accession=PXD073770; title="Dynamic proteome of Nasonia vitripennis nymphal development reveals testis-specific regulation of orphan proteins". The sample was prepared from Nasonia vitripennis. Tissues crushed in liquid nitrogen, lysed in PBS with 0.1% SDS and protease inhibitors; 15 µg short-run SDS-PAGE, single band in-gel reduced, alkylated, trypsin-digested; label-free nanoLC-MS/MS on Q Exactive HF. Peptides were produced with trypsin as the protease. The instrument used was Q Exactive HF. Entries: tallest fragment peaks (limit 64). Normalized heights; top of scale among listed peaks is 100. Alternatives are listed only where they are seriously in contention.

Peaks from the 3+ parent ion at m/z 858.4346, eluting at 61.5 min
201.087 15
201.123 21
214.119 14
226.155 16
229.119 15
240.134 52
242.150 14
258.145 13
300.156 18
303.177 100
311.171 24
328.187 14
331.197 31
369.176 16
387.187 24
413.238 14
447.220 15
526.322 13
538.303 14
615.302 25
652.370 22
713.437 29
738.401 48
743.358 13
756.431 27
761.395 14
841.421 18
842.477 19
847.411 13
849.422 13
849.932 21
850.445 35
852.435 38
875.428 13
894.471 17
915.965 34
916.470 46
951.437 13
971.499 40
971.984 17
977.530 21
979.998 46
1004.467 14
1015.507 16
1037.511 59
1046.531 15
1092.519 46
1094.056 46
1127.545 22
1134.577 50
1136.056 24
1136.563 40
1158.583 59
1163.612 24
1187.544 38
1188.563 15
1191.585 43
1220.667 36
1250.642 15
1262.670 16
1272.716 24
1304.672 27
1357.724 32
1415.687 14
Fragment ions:
303.177  y(2)
915.965  y(16)++
979.998  y(17)++
1037.511  y(18)++
1094.056  y(19)++
1158.583  y(20)++
258.145  b(2)
387.187  b(3)
615.302  b(5)
743.358  b(6)
971.984  b(17)++
1136.056  b(20)++
240.134  b(2)-H2O
369.176  b(3)-H2O
1127.545  b(20)-NH3++
1191.585  b(21)-NH3++
852.435  precursor-H2O+++
916.470  y(16)++ iso1
1136.563  b(20)++ iso1
Rank 1: EKELDQLGTQVESLRSEVNDQR
Assignment confidence: 90%
Other candidates: none close
PTMs: none
Elemental formula: C105H177N33O42
Theoretical neutral mass: 2572.2729 Da
Cleavages seen: 7 of 21
Order taken from the database: E1-K2, L7-E17, V18-D20, Q21-R22